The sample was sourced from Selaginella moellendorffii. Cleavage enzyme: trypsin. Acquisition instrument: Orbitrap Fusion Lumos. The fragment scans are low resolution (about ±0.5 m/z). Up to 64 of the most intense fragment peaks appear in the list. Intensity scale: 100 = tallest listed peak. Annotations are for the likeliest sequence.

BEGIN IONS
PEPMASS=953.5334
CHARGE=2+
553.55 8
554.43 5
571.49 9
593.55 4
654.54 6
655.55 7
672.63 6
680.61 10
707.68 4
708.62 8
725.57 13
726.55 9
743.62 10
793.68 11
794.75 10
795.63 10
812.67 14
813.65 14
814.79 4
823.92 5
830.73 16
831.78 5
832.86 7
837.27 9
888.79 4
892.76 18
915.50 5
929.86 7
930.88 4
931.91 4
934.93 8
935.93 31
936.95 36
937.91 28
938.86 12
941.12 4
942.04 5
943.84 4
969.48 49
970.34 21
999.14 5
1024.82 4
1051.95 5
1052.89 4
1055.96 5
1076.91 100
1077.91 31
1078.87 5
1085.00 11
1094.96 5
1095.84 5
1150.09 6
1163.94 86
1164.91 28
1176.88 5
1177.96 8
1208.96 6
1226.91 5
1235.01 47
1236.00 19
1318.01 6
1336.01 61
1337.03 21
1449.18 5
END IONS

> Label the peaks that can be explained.
y(5)	593.55
y(6) +S	680.61
y(7) +I	793.68
y(8) +V	892.76
y(10) +PS	1076.91
y(11) +S	1163.94
y(12) +A	1235.01
y(13) +T	1336.01
y(14) +L	1449.18
y(16)++ +TN	832.86
b(5)	571.49
b(6) +T	672.63
b(7) +A	743.62
b(8) +S	830.73
b(12)	1226.91
y(13)-H2O	1318.01
b(5)-H2O	553.55
b(6)-H2O	654.54
b(6)-NH3	655.55
b(7)-H2O	725.57
b(8)-H2O	812.67
b(11)-H2O	1095.84
b(12)-H2O	1208.96
b(8) 13C	831.78
y(10) 13C	1077.91
y(11) 13C	1164.91
y(12) 13C	1236.00
y(13) 13C	1337.03

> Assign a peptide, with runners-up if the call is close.
EITNLTASPSVISGYLLK
Match confidence: 99%

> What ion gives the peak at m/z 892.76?
The peak at m/z 892.76 is y(8): the last 8 residues (VISGYLLK), charge 1+.